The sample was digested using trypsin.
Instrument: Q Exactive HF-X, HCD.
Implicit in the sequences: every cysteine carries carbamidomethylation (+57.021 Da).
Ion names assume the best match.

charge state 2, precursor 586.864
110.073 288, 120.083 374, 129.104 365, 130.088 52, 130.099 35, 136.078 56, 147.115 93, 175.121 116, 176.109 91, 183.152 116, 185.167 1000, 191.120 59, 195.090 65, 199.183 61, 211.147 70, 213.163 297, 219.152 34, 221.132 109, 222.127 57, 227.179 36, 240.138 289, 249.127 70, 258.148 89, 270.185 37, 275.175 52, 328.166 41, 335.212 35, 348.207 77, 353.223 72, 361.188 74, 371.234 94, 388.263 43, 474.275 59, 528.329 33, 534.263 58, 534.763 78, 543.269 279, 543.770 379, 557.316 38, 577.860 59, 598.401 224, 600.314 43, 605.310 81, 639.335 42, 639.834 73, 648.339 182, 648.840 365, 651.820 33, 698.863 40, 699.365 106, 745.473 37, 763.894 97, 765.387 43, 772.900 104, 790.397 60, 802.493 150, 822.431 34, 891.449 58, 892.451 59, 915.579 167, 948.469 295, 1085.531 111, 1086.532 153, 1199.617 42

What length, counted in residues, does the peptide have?
Number of residues: 10.

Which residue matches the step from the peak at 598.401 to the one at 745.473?
gap=147.072; residue=phenylalanine (F); residue mass=147.068

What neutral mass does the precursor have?
1171.713 Da, found by subtracting 1.00728 from the m/z and multiplying the difference by 2.

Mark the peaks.
imm. F at 120.083 | y1-18 at 129.104 | y1-17 at 130.088 | y1 at 147.115 | b2-18 at 240.138 | b2 at 258.148 | y2 at 275.175 | b3-18 at 353.223 | b3 at 371.234 | y3 at 388.263 | b5-18 at 557.316 | precursor-18^2 at 577.860 | y5 at 598.401 | y6 at 745.473 | y7 at 802.493 | y8 at 915.579

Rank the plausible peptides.
#1 EKLGFPLLQK (99%)
Likely interfering peptide: LVFTPLHGTGQMLGER/3 at m/z 585.99, with y1 at 175.121 | b2 at 213.163 | y3 at 361.188 | y4 at 474.275 | y7 at 790.397 | y8 at 891.449 | y9 at 948.469 | y10 at 1085.531